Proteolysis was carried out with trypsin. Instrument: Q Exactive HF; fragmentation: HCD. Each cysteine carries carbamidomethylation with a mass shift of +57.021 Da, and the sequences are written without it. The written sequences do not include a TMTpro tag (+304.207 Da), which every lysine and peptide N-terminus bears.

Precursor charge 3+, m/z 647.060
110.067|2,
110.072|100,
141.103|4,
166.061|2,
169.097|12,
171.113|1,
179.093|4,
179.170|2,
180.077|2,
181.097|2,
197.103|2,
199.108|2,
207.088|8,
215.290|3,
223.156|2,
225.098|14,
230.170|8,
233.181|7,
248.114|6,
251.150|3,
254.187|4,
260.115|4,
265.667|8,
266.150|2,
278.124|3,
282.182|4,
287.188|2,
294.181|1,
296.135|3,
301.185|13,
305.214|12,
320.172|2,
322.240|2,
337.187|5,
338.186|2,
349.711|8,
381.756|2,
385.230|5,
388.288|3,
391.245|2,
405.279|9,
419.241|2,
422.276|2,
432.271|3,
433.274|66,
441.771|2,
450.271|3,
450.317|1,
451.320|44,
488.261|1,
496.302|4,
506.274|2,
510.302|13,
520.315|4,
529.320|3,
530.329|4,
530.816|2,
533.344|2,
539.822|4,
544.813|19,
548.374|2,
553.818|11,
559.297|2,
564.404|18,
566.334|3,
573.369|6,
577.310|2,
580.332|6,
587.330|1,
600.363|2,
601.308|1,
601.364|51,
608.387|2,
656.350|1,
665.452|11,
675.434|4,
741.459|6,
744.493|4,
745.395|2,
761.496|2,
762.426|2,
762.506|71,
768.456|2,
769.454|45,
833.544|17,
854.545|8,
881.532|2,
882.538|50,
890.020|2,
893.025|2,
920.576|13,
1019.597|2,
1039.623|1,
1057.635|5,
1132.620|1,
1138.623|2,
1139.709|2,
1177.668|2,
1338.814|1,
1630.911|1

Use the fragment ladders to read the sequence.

Charge 3+ and m/z 647.060 put the neutral mass of the precursor at 1938.158 Da.

The y-ion series, read from the C-terminus, with a start of 19.018 (water plus a proton):
y1 451.320: +432.302 = K(+304.21)
y2 564.404: +113.084 = L/I
y3 665.452: +101.048 = T
y4 762.506: +97.054 = P
y5 833.544: +71.038 = A
y6 920.576: +87.032 = S
y7 1057.635: +137.059 = H
y 1338.814: +281.179 = a gap (residues unknown)
Last y ion to whole peptide (MH+): 600.35 = a gap (residues unknown)

b series, N-terminal end first, starting from the mass of a proton (1.007):
b1 433.274: +432.267 = Q with the terminal +304.21
b2 530.329: +97.055 = P
b3 601.364: +71.035 = A
b5 769.454: +168.090 = possibly A + P (order not shown)
b6 882.538: +113.084 = L/I
b7 1019.597: +137.059 = H
b9 1177.668: +158.071 = possibly A + S, or G + T (order not shown)

Result: QPA[168.090]LHSAPTLK, incomplete where a mass is shown. Each L may be isoleucine.

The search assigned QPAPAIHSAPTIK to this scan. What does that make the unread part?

168.090 = PA (calculated 168.090)
Whole peptide: calculated 1938.155 Da, measured 1938.158.

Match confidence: 99%
Peak assignments:
110.072,immonium H
141.103,internal PA-CO
169.097,internal PA
171.113,internal PT-CO
181.097,internal PT-H2O
197.103,internal HS-CO
199.108,internal PT
207.088,internal HS-H2O
223.156,internal IH-CO
225.098,internal HS
251.150,internal IH
266.150,internal PAP
278.124,internal HSA-H2O
282.182,internal PAI
296.135,internal HSA
305.214,whole tag
320.172,internal IHS-H2O
337.187,internal PAPA
338.186,internal IHS
381.756,y4++
405.279,a1
419.241,internal PAIH
433.274,b1
450.271,internal PAPAI
451.320,y1
506.274,internal PAIHS
510.302,b7++
520.315,y7-H2O++
529.320,y7++
530.329,b2
544.813,b8-H2O++
553.818,b8++
564.404,y2
573.369,a3
577.310,internal PAIHSA
580.332,b9-H2O++
587.330,internal PAPAIH
601.364,b3
665.452,y3
741.459,a5
744.493,y4-H2O
762.506,y4
769.454,b5
833.544,y5
854.545,a6
882.538,b6
920.576,y6
1019.597,b7
1039.623,y7-H2O
1057.635,y7
1177.668,b9
1338.814,y10